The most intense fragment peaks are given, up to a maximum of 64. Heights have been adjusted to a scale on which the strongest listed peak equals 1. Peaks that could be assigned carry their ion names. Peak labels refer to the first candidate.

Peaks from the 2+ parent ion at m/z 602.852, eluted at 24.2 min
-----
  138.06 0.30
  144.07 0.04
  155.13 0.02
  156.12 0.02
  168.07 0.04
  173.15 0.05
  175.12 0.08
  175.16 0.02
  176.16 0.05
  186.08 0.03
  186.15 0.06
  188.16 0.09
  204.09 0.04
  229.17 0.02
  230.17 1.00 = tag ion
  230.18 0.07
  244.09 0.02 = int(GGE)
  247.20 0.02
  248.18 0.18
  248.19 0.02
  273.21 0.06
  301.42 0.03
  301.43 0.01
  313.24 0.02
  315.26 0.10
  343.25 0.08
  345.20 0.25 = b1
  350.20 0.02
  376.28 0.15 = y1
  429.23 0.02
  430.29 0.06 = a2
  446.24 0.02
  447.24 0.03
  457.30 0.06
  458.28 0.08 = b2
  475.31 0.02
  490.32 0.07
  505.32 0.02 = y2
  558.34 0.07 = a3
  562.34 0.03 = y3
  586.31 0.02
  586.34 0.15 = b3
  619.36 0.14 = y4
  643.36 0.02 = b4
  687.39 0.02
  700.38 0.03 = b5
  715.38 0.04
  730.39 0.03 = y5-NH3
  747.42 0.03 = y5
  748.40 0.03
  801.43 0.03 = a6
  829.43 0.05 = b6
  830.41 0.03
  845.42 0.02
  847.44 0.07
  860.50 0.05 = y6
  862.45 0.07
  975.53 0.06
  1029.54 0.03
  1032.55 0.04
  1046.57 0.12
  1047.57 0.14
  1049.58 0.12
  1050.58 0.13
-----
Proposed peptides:
#1 (+229.16)-DLQGGEK(+229.16) (very strong)
Mods: a TMT 6/10/11-plex tag on the N-terminus and a TMT 6/10/11-plex tag on K7; Calculated monoisotopic mass: 1203.6865 Da; Intensity explained: 46%; Bond coverage: 6 of 6; Precursor neutral mass: 1203.689 Da; Residues whose order the peaks leave open: none

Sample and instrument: Source organism: Mus musculus. Protein cleavage by trypsin. Instrument and fragmentation method: Q Exactive HF, HCD.